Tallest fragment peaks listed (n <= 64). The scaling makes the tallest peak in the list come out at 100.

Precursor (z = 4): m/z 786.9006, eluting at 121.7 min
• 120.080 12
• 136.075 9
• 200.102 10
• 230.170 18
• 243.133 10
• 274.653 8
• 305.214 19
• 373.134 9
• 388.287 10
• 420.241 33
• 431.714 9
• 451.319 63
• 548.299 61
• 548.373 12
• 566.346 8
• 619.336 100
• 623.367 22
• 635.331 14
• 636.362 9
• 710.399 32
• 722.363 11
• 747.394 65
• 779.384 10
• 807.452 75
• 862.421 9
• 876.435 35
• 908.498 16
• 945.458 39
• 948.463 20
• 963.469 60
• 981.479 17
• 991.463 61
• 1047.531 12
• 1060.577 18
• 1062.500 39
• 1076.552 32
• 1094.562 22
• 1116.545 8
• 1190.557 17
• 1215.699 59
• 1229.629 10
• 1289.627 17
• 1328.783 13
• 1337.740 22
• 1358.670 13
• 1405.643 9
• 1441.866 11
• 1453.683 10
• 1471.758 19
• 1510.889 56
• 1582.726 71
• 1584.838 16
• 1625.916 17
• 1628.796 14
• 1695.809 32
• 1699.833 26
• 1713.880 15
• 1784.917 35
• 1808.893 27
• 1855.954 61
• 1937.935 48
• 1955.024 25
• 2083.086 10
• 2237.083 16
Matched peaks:
- int QA, 200.102
- int EI, 243.133
- tag ion, 305.214
- int QED, 373.134
- b(1), 420.241
- y(1), 451.319
- b(2), 548.299
- y(2), 566.346
- b(3), 619.336
- y(3), 623.367
- y(4), 710.399
- b(4), 747.394
- y(5), 807.452
- b(5), 876.435
- y(6), 908.498
- a(6), 963.469
- b(6), 991.463
- b(7), 1062.500
- y(8)-H2O, 1076.552
- y(8), 1094.562
- b(8), 1190.557
- b(9), 1289.627
- y(10), 1358.670
- y(11), 1471.758
- y(12), 1584.838
- y(13), 1713.880
- y(14), 1784.917
- y(15), 1855.954
- b(15), 1937.935
- y(16), 1955.024
- y(17), 2083.086
- b(18), 2237.083
Best hit: [+304.2071]-DQAQEDAQVAAEILEIADTPSGDK[+304.2071] with a sodium ion in place of a proton (+21.982 Da) (unlocalised)
Confidence in the match: high, 90%
Protein: Annexin A6 (Anxa6, P14824) | Protein positions: 517-540 | Measured neutral mass: 3143.573 Da

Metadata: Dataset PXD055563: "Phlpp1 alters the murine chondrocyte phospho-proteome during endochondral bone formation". The sample analysed here came from Mus musculus. Conditions of this sample: material: chondrocytes; extract: total protein (unenriched); fraction: 10. enzyme=trypsin. Measurements were performed with Orbitrap Fusion Lumos as the instrument.